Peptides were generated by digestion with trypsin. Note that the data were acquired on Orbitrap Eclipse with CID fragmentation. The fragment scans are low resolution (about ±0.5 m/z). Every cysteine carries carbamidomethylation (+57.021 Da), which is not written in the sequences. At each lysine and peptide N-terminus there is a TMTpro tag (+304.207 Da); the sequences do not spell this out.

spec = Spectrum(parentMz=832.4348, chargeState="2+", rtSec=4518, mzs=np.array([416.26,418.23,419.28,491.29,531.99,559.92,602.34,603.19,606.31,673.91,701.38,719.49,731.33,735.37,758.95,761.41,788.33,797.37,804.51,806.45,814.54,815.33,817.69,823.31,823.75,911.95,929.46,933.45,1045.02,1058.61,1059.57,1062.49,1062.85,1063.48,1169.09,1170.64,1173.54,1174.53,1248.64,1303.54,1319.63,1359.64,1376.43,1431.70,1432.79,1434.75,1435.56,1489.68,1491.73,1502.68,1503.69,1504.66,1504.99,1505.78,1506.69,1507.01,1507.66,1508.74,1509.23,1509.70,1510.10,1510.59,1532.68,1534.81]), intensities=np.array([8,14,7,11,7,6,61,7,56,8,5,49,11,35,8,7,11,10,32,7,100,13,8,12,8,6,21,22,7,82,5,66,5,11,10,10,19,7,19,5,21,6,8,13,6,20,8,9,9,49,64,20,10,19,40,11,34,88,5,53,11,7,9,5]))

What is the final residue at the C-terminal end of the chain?
R = arginine.

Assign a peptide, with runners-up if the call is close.
- GEDEVVEWAGIR	0.99

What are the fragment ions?
416.26 [y4], 602.34 [y5], 731.33 [y6], 929.46 [y8], 1058.61 [y9], 1173.54 [y10], 491.29 [b2], 606.31 [b3], 735.37 [b4], 933.45 [b6], 1062.49 [b7], 1248.64 [b8], 1319.63 [b9], 1489.68 [b11], 1359.64 [b10-17], 806.45 [a5], 823.31 [precursor-18^2], 603.19 [y5 iso1], 1059.57 [y9 iso1], 1174.53 [y10 iso1]

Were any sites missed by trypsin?
No.

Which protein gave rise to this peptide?
Methylthioribose-1-phosphate isomerase (mtnA, A0A291Q4R3), residues 297 to 308.

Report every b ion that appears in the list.
b2, b3, b4, b6, b7, b8, b9 and b11.